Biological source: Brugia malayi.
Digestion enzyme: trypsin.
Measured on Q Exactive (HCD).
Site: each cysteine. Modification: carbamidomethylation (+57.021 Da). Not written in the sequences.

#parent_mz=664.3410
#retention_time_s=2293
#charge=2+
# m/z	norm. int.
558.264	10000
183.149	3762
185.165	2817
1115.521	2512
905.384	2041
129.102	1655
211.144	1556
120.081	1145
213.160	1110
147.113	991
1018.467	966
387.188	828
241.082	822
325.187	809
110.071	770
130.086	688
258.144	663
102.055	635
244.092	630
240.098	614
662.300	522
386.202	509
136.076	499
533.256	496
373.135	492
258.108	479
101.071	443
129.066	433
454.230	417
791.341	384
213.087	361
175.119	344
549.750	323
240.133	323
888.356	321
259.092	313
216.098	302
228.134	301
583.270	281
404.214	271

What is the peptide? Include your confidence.
IVPLNEEEQEK (confidence 0.99)

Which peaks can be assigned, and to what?
imm. Q 101.07, imm. E 102.06, y1-H2O 129.10, y1-NH3 130.09, y1 147.11, int(PL-CO) 183.15, a2 185.17, int(PL) 211.14, b2 213.16, int(NE-CO) 216.10, int(LN) 228.13, int(EQ-H2O) 240.10, int(EE-H2O) 241.08, int(NE) 244.09, int(EQ) 258.11, y2-H2O 258.14, int(EE) 259.09, int(PLN) 325.19, int(NEE) 373.14, y3-H2O 386.20, y3-NH3 387.19, y3 404.21, int(PLNE) 454.23, y4 533.26, y9-NH3 2+ 549.75, y9 2+ 558.26, int(PLNEE) 583.27, y5 662.30, y6 791.34, y7-NH3 888.36, y7 905.38, y8 1018.47, y9 1115.52

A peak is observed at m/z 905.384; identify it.
The signal at m/z 905.384 corresponds to y7, namely the last 7 residues (NEEEQEK), charge 1+.